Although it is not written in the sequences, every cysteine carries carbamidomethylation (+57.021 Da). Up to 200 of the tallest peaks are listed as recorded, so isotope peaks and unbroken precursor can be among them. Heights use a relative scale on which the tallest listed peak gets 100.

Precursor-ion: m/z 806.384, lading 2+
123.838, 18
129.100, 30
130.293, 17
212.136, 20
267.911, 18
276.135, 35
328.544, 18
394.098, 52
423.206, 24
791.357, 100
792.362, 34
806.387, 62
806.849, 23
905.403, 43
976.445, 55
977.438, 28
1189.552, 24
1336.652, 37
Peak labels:
- y7, 791.36
- y8, 905.40
- y9, 976.45
- y11, 1189.55
- b2, 276.14
- b3, 423.21
- y1-H2O, 129.10
- b2-CH4SO, 212.14
- y7 isotope, 792.36
Putative peptide: M(ox)KFNVANPTTGCQK
Assignment confidence: 90%
Mods: oxidation on M1; Chemical formula: C67H110N20O22S2; Calculated monoisotopic mass: 1610.7545 Da; Share of listed intensity explained: 57%; Backbone bonds with an ion: 5 of 13; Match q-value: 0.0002

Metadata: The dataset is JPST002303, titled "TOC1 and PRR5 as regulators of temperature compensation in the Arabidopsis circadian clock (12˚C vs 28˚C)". Sample species: Arabidopsis thaliana. Enzymatic digestion was performed using trypsin. How were the spectra acquired? On Orbitrap Exploris 480, using HCD.